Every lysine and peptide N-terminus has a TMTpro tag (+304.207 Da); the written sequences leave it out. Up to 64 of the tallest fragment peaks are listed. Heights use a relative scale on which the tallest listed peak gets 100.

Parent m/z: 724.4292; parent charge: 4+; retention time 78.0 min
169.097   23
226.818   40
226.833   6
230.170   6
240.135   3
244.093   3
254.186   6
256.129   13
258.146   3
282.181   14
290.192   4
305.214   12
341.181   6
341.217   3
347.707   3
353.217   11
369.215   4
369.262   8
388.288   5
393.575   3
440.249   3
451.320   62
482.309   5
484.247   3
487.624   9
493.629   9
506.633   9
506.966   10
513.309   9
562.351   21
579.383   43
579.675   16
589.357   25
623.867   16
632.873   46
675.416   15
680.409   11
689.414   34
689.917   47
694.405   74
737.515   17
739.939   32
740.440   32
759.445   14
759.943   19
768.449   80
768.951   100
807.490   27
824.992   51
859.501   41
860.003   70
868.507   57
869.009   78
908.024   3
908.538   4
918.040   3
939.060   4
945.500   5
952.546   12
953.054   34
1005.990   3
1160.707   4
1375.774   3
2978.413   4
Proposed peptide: KPEVDSITGLSPAIAIDQK [confident, 99%]
Molecular formula: C111[13C]21H223N25[15N]6O39 | Calculated monoisotopic mass: 2893.6946 Da | Intensity explained: 83% | Cleavages seen: 14 of 18 | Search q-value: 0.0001 | From protein: UvrABC system protein A (B9G79_07030, A0A1Z3N784) | Organism: Bdellovibrio bacteriovorus | Neutral mass: 2893.688 Da
Assignments:
mz,ion
169.10,PA internal
240.14,GLS-H2O internal
244.09,DQ internal
256.13,SPA internal
258.15,GLS internal
282.18,PAI internal
290.19,y2++
305.21,whole tag
347.71,y3++
353.22,PAIA internal
369.22,LSPA internal
369.26,b1++
451.32,y1
482.31,b3++
562.35,y2-NH3
579.38,y2
589.36,b5++
623.87,y9++
632.87,b6++
680.41,y10++
689.41,b7++
689.92,b7++ isotope
694.41,y3
737.52,b1
739.94,b8++
740.44,b8++ isotope
759.45,y12++
759.94,b9-NH3++
768.45,b9++
768.95,b9++ isotope
807.49,y4
824.99,b10++
859.50,y14++
860.00,y14++ isotope
868.51,b11++
869.01,b11++ isotope
908.02,b12-H2O++
952.55,b13++

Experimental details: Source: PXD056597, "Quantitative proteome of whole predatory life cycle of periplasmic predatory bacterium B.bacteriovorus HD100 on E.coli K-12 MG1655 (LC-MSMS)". Sample: Bdellovibrio bacteriovorus HD100. Sample details: strain: HD100 and K-12 MG1655; material: cell pellet; genotype: wild type; medium: Ca/HEPES buffer. Digested with trypsin. Data were collected on Orbitrap Fusion Lumos.